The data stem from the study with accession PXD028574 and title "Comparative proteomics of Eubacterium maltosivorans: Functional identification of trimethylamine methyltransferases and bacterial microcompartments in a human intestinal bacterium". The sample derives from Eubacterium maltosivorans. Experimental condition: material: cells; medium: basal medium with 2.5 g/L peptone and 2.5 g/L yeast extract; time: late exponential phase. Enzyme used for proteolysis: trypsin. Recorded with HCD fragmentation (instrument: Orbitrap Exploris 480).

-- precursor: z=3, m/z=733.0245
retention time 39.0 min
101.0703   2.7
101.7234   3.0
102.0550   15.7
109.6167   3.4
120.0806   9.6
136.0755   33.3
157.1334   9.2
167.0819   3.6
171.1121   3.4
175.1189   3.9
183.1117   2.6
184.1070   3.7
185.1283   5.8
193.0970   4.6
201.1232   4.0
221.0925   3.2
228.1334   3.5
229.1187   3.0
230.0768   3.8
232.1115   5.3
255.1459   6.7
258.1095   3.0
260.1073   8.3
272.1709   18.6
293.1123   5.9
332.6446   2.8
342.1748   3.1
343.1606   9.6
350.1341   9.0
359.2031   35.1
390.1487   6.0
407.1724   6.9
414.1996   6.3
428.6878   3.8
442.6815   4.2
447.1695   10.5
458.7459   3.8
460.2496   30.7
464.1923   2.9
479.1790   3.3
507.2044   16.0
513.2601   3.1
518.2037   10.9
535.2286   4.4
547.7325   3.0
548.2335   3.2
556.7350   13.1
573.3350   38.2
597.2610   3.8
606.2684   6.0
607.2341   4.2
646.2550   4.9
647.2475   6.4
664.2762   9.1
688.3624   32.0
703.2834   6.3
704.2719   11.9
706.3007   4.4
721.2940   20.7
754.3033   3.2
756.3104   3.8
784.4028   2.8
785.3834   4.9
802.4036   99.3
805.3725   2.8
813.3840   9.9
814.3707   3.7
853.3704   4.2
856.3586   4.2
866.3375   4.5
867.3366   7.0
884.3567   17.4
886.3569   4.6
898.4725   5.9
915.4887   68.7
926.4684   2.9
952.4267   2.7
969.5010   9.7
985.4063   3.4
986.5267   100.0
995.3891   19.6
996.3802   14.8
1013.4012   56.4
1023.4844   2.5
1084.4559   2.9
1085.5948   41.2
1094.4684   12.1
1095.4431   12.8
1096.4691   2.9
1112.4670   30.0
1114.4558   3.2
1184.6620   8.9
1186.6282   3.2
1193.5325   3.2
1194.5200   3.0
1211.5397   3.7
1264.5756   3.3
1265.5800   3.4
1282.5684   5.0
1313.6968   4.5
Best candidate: QMFGAEGYEVVAINDLTSPR
Confidence in the match: secure, 99%
Molecular formula: C96H149N25O32S
Precursor mass error: -0.2 ppm
Intensity explained: 87%
Measured neutral mass: 2196.052 Da
Stretches of unproven order: Q1-M2
Annotation: 175.1189 y1 +R; 272.1709 y2 +P; 359.2031 y3 +S; 460.2496 y4 +T; 573.3350 y5 +L; 688.3624 y6 +D; 802.4036 y7 +N; 915.4887 y8 +I; 986.5267 y9 +A; 1085.5948 y10 +V; 1184.6620 y11 +V; 1313.6968 y12 +E; 260.1073 b2 +QM; 407.1724 b3 +F; 464.1923 b4 +G; 535.2286 b5 +A; 664.2762 b6 +E; 721.2940 b7 +G; 884.3567 b8 +Y; 1013.4012 b9 +E; 1112.4670 b10 +V; 1211.5397 b11 +V; 1282.5684 b12 +A; 255.1459 y2-NH3; 342.1748 y3-NH3; 784.4028 y7-H2O; 785.3834 y7-NH3; 898.4725 y8-NH3; 390.1487 b3-NH3; 447.1695 b4-NH3; 518.2037 b5-NH3; 646.2550 b6-H2O; 647.2475 b6-NH3; 703.2834 b7-H2O; 704.2719 b7-NH3; 866.3375 b8-H2O; 867.3366 b8-NH3; 995.3891 b9-H2O; 996.3802 b9-NH3; 1094.4684 b10-H2O; 1095.4431 b10-NH3; 1193.5325 b11-H2O; 1194.5200 b11-NH3; 1264.5756 b12-H2O; 101.0703 a1; 232.1115 a2; 856.3586 a8; 985.4063 a9; 157.1334 int AI-CO; 171.1121 int VA; 185.1283 int AI; 193.0970 int GY-CO; 201.1232 int EV-CO; 221.0925 int GY; 228.1334 int IN; 229.1187 int EV; 230.0768 int ND; 258.1095 int GAE; 293.1123 int YE; 343.1606 int IND; 350.1341 int EGY; 414.1996 int AIND; 479.1790 int EGYE; 102.0550 imm. E; 120.0806 imm. F; 136.0755 imm. Y; 1265.5800 b12-H2O iso1